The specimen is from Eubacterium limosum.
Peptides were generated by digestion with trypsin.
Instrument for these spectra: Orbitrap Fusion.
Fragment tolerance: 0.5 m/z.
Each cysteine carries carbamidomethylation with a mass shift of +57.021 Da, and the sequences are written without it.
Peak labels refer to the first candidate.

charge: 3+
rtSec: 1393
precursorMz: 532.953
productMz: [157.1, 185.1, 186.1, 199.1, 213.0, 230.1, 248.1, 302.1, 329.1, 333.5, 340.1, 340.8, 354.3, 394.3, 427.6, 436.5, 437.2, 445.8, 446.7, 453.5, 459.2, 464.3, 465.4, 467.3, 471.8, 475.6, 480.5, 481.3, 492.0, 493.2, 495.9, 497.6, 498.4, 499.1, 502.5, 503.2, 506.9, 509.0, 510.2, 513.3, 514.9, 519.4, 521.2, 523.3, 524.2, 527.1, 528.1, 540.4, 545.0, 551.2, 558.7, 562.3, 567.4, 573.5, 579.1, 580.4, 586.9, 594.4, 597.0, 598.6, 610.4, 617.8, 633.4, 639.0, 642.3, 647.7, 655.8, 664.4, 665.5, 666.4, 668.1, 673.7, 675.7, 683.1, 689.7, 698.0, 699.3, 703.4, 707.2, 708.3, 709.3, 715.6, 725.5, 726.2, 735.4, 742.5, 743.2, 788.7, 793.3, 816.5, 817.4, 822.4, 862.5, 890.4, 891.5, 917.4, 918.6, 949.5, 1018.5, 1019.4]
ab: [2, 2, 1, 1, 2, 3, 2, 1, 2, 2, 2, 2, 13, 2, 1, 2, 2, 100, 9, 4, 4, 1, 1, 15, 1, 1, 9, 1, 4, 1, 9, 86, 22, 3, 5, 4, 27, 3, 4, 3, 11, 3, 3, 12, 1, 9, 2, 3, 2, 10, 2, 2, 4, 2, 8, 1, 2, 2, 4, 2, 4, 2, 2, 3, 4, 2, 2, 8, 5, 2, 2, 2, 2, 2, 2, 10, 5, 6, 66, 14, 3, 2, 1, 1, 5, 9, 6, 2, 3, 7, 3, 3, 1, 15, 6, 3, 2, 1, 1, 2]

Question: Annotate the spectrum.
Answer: 551.2 y5, 664.4 y6 +L, 793.3 y7 +E, 890.4 y8 +P, 445.8 y8²⁺, 642.3 y12²⁺, 742.5 y14²⁺ +AE, 185.1 b2 +LA, 579.1 b5 +EKH, 354.3 b7²⁺ +GA, 467.3 b9²⁺ +PE, 567.4 b11²⁺ +LS, 698.0 y13-H2O²⁺, 514.9 b10-H2O²⁺, 707.2 y13²⁺ or b7, 527.1 parent-H2O³⁺, 891.5 y8 isotope

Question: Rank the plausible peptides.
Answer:
1. LAEKHGAPELSMSVK - firm, 99%

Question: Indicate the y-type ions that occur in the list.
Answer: y5, y6, y7, y8, y12 and y14.

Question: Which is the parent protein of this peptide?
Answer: Aldehyde ferredoxin oxidoreductase (B2M23_16025, A0AAC9W3R8), residues 407 to 421 (shared; other genes: 1).